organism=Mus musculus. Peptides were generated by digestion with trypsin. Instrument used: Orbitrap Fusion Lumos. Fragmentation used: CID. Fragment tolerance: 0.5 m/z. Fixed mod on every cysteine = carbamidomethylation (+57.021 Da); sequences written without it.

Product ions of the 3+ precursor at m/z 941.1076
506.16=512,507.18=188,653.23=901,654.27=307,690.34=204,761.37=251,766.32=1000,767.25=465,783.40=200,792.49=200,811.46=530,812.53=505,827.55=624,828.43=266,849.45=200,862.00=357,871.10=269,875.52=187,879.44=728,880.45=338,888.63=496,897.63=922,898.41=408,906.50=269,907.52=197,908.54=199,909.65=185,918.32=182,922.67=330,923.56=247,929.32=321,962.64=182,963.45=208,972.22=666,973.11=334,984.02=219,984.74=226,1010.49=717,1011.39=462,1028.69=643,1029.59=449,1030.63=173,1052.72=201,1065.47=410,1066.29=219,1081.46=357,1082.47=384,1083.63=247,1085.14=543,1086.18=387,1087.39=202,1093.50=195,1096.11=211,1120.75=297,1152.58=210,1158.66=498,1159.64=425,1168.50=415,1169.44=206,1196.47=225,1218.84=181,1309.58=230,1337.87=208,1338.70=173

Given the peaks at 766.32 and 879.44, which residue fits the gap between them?
The peaks are 113.12 apart, matching leucine or isoleucine (L/I) with residue mass 113.08.

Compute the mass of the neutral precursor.
Mass (neutral) 2820.301 Da, computed as (m/z − 1.00728) × 3.

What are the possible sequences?
PYGTVTAANSSFLTDGASAMLIM[Oxidation]SEDR
Probability correct: 99%

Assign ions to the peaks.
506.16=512 [y4],507.18=188 [y4 13C],653.23=901 [y5],654.27=307 [y5 13C],690.34=204 [b7],761.37=251 [b8],766.32=1000 [y6],767.25=465 [y6 13C],783.40=200 [?],792.49=200 [?],811.46=530 [?],812.53=505 [?],827.55=624 [b17^2+],828.43=266 [?],849.45=200 [?],862.00=357 [b18-18^2+],871.10=269 [b18^2+],875.52=187 [b9],879.44=728 [y7],880.45=338 [y7 13C],888.63=496 [?],897.63=922 [b19-18^2+],898.41=408 [?],906.50=269 [b19^2+],907.52=197 [?],908.54=199 [?],909.65=185 [?],918.32=182 [?],922.67=330 [?],923.56=247 [?],929.32=321 [?],962.64=182 [?],963.45=208 [?],972.22=666 [b20^2+],973.11=334 [?],984.02=219 [?],984.74=226 [?],1010.49=717 [y8],1011.39=462 [y8 13C],1028.69=643 [b21^2+],1029.59=449 [?],1030.63=173 [?],1052.72=201 [?],1065.47=410 [?],1066.29=219 [?],1081.46=357 [y9],1082.47=384 [?],1083.63=247 [?],1085.14=543 [b22^2+],1086.18=387 [?],1087.39=202 [?],1093.50=195 [?],1096.11=211 [?],1120.75=297 [?],1152.58=210 [y22^2+],1158.66=498 [b23^2+],1159.64=425 [?],1168.50=415 [y10],1169.44=206 [y10 13C],1196.47=225 [b12],1218.84=181 [?],1309.58=230 [b13],1337.87=208 [?],1338.70=173 [?]

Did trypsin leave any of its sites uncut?
Missed sites: 0.